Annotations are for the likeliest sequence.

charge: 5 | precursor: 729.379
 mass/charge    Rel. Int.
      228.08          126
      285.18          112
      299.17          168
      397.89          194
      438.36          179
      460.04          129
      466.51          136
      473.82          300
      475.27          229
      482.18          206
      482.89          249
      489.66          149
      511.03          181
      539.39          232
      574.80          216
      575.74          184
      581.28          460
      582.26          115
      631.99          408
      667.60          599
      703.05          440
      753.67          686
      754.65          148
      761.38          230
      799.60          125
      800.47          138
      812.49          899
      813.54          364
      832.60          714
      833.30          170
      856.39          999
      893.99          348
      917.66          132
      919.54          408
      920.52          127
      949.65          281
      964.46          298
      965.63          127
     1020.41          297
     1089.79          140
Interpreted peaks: y7+ 812.49 | y8+ +H 949.65 | y8++ 475.27 | y9++ +A 511.03 | y11++ +LE 631.99 | y12++ +A 667.60 | y13++ +A 703.05 | y14++ +T 753.67 | y22+++ 761.38 | y23+++ +D 799.60 | y24+++ +V 832.60 | y25+++ +A 856.39 | y26+++ +L 893.99 | y27+++ +A 917.66 | b5+ 482.18 | b6+ +V 581.28 | b11+ 964.46 | b11++ 482.89 | b12++ +L 539.39 | b13++ +A 574.80 | b19++ 919.54 | b22++ or y9+ 1020.41 | b6+ 13C 582.26 | y7+ 13C 813.54 | b11+ 13C 965.63
Best match: GDTHAVPAGSALAVDRDGFSGGVTAALEAHPNITIVR
Match confidence: very high, 99%
Modifications: none
Monoisotopic mass: 3641.8550 Da
Share of listed intensity explained: 79%
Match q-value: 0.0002
Source protein: Methylenetetrahydrofolate--tRNA-(uracil-5-)-methyltransferase TrmFO (trmFO, A0ABU5LR78)
Location: 85-121
Order taken from the database: G1-A5, P7-S10, R16-F19, S20-V23, L27-E28, P31-R37

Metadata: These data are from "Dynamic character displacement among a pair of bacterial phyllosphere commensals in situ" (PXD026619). Species listed for the study: Rhizobium sp. Leaf68 and Sphingomonas sp. Leaf257. Enzyme used for proteolysis: trypsin. Data were collected with HCD fragmentation on Orbitrap Fusion. The fragment scans are low resolution (about ±0.5 m/z).